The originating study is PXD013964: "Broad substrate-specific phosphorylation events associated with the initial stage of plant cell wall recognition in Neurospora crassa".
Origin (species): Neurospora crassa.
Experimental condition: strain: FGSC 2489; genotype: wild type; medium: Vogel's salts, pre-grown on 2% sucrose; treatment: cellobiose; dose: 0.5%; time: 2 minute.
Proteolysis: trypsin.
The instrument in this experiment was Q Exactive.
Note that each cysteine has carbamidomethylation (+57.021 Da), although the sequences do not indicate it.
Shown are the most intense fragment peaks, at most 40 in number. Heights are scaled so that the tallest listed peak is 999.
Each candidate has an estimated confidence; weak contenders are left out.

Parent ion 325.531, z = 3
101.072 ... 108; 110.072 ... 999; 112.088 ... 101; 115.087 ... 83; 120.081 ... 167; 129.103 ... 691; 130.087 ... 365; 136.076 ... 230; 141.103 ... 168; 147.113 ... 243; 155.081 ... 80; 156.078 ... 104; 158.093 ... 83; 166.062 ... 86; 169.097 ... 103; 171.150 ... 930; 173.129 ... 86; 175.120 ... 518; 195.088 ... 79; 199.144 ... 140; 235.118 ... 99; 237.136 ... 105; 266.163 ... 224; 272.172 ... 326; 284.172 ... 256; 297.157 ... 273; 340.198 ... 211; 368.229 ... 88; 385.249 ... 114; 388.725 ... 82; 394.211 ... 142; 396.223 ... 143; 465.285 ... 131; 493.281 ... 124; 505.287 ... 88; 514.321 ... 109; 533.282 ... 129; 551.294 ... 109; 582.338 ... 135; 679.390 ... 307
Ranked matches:
* VVPPAQVHK, 99%
Mods: none
Theoretical neutral mass: 973.5709 Da
Explained intensity: 69%
Cleavages seen: 5 of 8
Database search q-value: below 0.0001
Neutral mass: 973.571 Da
Labelled peaks:
Imm-H: 110.072
a2: 171.150
y1-18: 129.103
y1-17: 130.087
y6: 679.390
int(PAQ): 297.157
y2: 284.172
y1: 147.113
y2-18: 266.163
y6^2+: 340.198
int(PA-28): 141.103
int(PAQV): 396.223
int(PPAQ): 394.211
b2: 199.144
y5: 582.338
int(PAQVH): 533.282
int(PPAQV): 493.281
Imm-Q: 101.072
int(VH): 237.136
int(PA): 169.097
y7^2+: 388.725